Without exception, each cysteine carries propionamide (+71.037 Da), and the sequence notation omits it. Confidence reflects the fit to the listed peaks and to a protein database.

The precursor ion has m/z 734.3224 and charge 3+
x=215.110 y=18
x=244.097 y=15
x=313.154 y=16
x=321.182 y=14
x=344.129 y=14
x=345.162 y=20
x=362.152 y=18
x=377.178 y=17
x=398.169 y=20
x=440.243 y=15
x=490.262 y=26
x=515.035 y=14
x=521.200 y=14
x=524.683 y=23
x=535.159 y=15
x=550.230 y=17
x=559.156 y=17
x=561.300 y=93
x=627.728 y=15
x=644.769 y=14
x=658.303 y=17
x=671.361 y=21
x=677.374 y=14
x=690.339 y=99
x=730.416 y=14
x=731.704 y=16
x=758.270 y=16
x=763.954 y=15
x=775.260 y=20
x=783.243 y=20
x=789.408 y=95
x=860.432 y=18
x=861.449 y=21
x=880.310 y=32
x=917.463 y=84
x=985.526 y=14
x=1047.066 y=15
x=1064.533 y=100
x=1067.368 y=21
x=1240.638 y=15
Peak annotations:
y3 377.178
y4 490.262
y5 561.300
y6 690.339
y7 789.408
y8 860.432
y9 917.463
y10 1064.533
b2 244.097
ID: DQGSCGSCWAFGAVEAISDR
How sure: 0.90
Mods: only the fixed ones | Bond coverage: 9 of 19 | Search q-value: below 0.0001 | Protein: Cathepsin B (CTSB, P07858) | Position in protein: 101-120 | Observed mass: 2199.945 Da

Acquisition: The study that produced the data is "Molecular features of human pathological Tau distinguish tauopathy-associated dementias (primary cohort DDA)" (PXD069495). Sample source (organism): Homo sapiens. The sample: material: cerebral cortex; clinical group: Alzheimer disease; extract: sarkosyl-insoluble fraction. The proteins underwent trypsin digestion. Mass spectrometer used: timsTOF Pro.